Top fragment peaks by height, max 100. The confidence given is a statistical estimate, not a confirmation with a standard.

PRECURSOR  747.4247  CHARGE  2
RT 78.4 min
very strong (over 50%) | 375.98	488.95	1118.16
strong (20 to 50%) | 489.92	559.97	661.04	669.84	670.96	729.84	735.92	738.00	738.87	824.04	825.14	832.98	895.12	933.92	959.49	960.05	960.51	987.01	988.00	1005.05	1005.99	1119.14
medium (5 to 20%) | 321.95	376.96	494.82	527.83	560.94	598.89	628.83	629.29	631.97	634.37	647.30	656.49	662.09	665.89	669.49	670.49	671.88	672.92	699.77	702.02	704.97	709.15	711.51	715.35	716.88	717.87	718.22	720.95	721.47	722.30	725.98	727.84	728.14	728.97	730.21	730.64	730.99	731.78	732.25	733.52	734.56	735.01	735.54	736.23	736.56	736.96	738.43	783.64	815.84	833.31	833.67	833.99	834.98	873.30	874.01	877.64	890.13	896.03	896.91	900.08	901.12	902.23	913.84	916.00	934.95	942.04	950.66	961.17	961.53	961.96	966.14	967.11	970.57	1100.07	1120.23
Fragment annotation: {"y1": 375.98, "y2": 488.95, "y3": 559.97, "y4": 661.04, "y5": 824.04, "y6": 895.12, "y7": 966.14, "b5": 527.83, "b6": 598.89, "b7": 669.84, "b8": 832.98, "b10": 1005.05, "b11": 1118.16, "b9-H2O": 916.00, "p-H2O++": 738.00, "y1 isotope": 376.96, "y2 isotope": 489.92, "y3 isotope": 560.94, "y4 isotope": 662.09, "y5 isotope": 825.14, "y6 isotope": 896.03, "b10 isotope": 1005.99, "b11 isotope": 1119.14}
Top hit: DLADLAAYTALK(tmt), probability 95%
Monoisotopic mass: 1492.8340 Da; Explained intensity: 43%; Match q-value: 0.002; From protein: Laminin subunit alpha-5 (LAMA5, O15230); Taxon: Homo sapiens; Residues whose order the peaks leave open: D1-L5

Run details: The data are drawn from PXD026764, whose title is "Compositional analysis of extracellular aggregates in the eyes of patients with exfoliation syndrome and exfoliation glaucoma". This one is from Homo sapiens. Recorded for this sample: material: lens capsule; fraction: 23% acetonitrile elution step. The digesting enzyme was trypsin. MS instrument: Orbitrap Fusion | fragmentation: CID. Fragment masses are of low resolution, good to about 0.5 m/z.